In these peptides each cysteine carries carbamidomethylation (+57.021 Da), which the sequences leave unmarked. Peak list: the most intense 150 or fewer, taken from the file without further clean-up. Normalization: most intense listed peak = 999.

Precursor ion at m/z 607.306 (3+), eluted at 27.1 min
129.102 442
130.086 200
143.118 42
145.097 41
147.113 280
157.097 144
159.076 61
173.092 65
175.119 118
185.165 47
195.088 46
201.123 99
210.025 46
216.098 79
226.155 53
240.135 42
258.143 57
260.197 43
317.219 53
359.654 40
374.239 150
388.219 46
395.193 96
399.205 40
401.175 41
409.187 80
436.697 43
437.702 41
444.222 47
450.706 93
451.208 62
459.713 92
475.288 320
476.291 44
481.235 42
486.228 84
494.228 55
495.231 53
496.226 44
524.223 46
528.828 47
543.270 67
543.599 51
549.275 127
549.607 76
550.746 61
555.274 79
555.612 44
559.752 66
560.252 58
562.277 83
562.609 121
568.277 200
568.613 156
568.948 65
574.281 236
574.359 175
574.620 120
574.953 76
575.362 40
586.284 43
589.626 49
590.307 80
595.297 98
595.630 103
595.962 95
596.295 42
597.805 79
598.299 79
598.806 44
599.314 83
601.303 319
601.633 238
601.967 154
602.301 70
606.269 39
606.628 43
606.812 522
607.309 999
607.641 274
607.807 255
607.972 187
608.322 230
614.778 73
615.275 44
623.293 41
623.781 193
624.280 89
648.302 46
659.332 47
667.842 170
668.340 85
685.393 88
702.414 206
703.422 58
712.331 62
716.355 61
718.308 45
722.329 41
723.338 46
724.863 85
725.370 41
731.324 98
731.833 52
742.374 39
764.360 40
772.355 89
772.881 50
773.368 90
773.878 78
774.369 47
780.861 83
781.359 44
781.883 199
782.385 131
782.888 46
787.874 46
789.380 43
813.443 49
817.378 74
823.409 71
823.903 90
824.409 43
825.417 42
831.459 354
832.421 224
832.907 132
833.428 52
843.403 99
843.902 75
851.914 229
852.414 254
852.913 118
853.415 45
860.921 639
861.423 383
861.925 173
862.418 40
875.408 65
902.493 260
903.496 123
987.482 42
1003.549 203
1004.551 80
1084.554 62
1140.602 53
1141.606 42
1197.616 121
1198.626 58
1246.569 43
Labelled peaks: 129.102: a2, 130.086: y1-17, 145.097: internal TA-28, 147.113: y1, 157.097: b2, 159.076: internal GT, 173.092: internal TA, 195.088: internal HG, 201.123: internal VT, 216.098: internal TN, 240.135: b3-18, 258.143: b3, 260.197: y2, 317.219: y3, 374.239: y4, 409.187: b8^2, 450.706: b9-18^2, 451.208: b9-18^2 isotope, 459.713: b9^2, 475.288: y5, 476.291: y5 isotope, 486.228: b5, 550.746: b11-18^2, 555.274: y16^3, 555.612: y16^3 isotope, 559.752: b11^2, 560.252: b11^2 isotope, 574.281: y17^3, 574.359: y6, 574.620: y17^3 isotope, 574.953: y17^3 2nd isotope, 575.362: y6 isotope, 590.307: y12-18^2, 595.297: a6, 596.295: a6 isotope, 599.314: y12^2, 601.303: precursor-18^3, 601.633: precursor-18^3 isotope, 601.967: precursor-18^3 2nd isotope, 602.301: precursor-18^3 3rd isotope, 607.309: precursor^3, 607.641: precursor^3 isotope, 607.972: precursor^3 2nd isotope, 614.778: b12-18^2, 615.275: b12-18^2 isotope, 623.293: b6, 623.781: b12^2, 624.280: b12^2 isotope, 659.332: y13-17^2, 667.842: y13^2, 668.340: y13^2 isotope, 685.393: y7-17, 702.414: y7, 703.422: y7 isotope, 716.355: y14-17^2, 724.863: y14^2, 725.370: y14^2 isotope, 772.355: b16-17^2, 772.881: y15-18^2, 773.368: y15-17^2, 780.861: b16^2, 781.359: b16^2 isotope, 781.883: y15^2, 782.385: y15^2 isotope, 782.888: y15^2 2nd isotope, 789.380: a8, 813.443: y8-18, 817.378: b8, 823.409: y16-18^2, 823.903: y16-17^2, 824.409: y16-17^2 isotope, 831.459: y8, 832.421: y16^2, 851.914: y17-18^2, 852.414: y17-18^2 isotope, 852.913: y17-18^2 2nd isotope, 853.415: y17-18^2 3rd isotope, 860.921: y17^2, 861.423: y17^2 isotope, 861.925: y17^2 2nd isotope, 902.493: y9, 903.496: y9 isotope, 1003.549: y10, 1004.551: y10 isotope, 1140.602: y11, 1141.606: y11 isotope, 1197.616: y12, 1198.626: y12 isotope, 1246.569: b12
Proposed peptides: {"VGTNNHGHTAEQVTGGIK": "high, 99%"}
Chemical formula: C75H122N26O27
Share of listed intensity explained: 71%
Cleavages seen: 17 of 17
Source protein: Platelet-activating factor acetylhydrolase IB subunit alpha1 (PAFAH1B3, Q15102)
Protein's organism: Homo sapiens
Measured neutral mass: 1818.896 Da
Order not shown by the fragments: none

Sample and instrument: Origin (species): Homo sapiens. Sample conditions: material: lung tissue; clinical group: lung adenocarcinoma tumor; method: nanoLC-MS/MS, Q Exactive Plus, data-dependent, label-free. Fragmented by HCD.